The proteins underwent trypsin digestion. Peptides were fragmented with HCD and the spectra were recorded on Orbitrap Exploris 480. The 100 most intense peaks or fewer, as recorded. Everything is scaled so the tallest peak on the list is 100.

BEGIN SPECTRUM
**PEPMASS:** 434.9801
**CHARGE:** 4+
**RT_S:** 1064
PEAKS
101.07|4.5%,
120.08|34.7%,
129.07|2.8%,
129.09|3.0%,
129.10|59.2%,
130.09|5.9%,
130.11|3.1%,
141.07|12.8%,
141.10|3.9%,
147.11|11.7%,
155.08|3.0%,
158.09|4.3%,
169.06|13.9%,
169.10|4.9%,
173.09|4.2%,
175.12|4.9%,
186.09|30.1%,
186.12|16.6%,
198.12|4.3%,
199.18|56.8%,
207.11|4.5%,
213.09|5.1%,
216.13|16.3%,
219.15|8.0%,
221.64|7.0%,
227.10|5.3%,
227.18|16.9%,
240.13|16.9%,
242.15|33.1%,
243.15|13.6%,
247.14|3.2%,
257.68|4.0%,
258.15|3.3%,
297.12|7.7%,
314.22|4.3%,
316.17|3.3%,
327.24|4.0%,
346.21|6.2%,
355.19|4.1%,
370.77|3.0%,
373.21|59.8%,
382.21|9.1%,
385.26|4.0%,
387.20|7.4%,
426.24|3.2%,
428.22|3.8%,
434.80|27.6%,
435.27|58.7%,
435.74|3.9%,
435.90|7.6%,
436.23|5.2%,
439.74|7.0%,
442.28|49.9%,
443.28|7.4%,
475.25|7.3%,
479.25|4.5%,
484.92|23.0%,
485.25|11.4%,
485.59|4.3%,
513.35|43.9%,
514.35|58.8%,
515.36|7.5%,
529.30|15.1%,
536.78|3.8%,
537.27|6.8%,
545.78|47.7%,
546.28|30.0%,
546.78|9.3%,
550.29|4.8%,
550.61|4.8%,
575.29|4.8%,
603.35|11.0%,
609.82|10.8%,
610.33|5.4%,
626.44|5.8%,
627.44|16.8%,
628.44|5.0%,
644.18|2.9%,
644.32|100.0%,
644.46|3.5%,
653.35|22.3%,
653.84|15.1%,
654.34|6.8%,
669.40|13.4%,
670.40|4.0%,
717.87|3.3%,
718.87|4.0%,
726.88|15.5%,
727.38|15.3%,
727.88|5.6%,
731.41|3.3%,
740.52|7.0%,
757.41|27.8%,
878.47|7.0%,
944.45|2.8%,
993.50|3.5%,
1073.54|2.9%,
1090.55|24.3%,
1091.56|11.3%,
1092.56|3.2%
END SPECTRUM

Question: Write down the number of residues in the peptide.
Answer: The peptide is 15 residues long.

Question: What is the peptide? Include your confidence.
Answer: ANVFSKPDFQKEAQK
Match probability: 99%

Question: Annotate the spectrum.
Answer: imm. Q = 101.07 | imm. F = 120.08 | y1-H2O = 129.10 | y1-NH3 = 130.09 | y1-H2O M+1 = 130.11 | y1 = 147.11 | a2 = 158.09 | b2-NH3 = 169.06 | b2 = 186.09 | y2-NH3 = 258.15 | y3 = 346.21 | y7++ = 439.74 | y4 = 475.25 | y12+++ = 484.92 | y12+++ M+1 = 485.25 | y12+++ M+2 = 485.59 | y9-H2O++ = 536.78 | y9-NH3++ = 537.27 | y9++ = 545.78 | y9++ M+1 = 546.28 | y9++ M+2 = 546.78 | y5 = 603.35 | y10++ = 609.82 | y10++ M+1 = 610.33 | y11++ = 653.35 | y11++ M+1 = 653.84 | y11++ M+2 = 654.34 | y12-H2O++ = 717.87 | y12++ = 726.88 | y12++ M+1 = 727.38 | y12++ M+2 = 727.88 | y6 = 731.41 | y7 = 878.47 | y8 = 993.50 | y9 = 1090.55 | y9 M+1 = 1091.56 | y9 M+2 = 1092.56
Another precursor seems to contribute: LLDGVPEK [z=2] - b2 = 227.18 | y3 = 373.21 | y5 = 529.30 | y6 = 644.32 | y7 = 757.41